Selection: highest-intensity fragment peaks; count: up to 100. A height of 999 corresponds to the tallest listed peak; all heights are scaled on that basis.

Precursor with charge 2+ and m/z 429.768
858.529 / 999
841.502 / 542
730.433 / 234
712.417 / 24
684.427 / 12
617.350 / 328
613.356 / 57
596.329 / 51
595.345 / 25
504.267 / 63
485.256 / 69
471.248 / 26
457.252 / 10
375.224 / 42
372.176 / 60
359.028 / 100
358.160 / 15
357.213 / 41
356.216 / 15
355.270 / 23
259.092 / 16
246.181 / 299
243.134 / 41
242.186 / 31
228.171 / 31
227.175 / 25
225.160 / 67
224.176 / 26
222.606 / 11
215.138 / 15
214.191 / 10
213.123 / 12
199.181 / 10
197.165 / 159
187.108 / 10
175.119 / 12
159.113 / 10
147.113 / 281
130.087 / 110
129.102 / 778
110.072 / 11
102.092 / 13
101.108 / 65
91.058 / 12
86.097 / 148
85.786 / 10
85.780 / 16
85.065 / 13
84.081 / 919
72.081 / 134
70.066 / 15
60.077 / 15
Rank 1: KLLEEVK, firm
Chemical formula: C39H71N9O12
Monoisotopic mass: 857.5222 Da
Residues whose order the peaks leave open: none
Peaks accounted for:
ion	m/z
imm. V	72.08
imm. K-NH3	84.08
imm. L/I	86.10
a1+	101.11
y1-H2O+	129.10
y1-NH3+	130.09
y1+	147.11
a2+	214.19
b2-H2O+	224.18
b2-NH3+	225.16
y2-H2O+	228.17
b2+	242.19
y2+	246.18
b3+	355.27
int. LLE	356.22
y3-H2O+	357.21
int. EEV	358.16
int. LEE	372.18
y3+	375.22
int. LEEV	471.25
y4+	504.27
b5-H2O+	595.35
b5-NH3+	596.33
b5+	613.36
y5+	617.35
a6+	684.43
b6+	712.42
y6+	730.43
precursor+	858.53

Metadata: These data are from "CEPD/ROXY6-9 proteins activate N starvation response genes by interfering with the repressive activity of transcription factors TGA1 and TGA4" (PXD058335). The origin of the sample is Arabidopsis thaliana. Sample conditions: strain: Col-0; material: root; treatment: biotin 150 µM, 1 h; extract: streptavidin pull-down of biotinylated proteins. The digest was prepared with trypsin. The measurements were made on Q Exactive HF. Processing: isotope clusters collapsed and converted to charge 1; other peaks left as measured.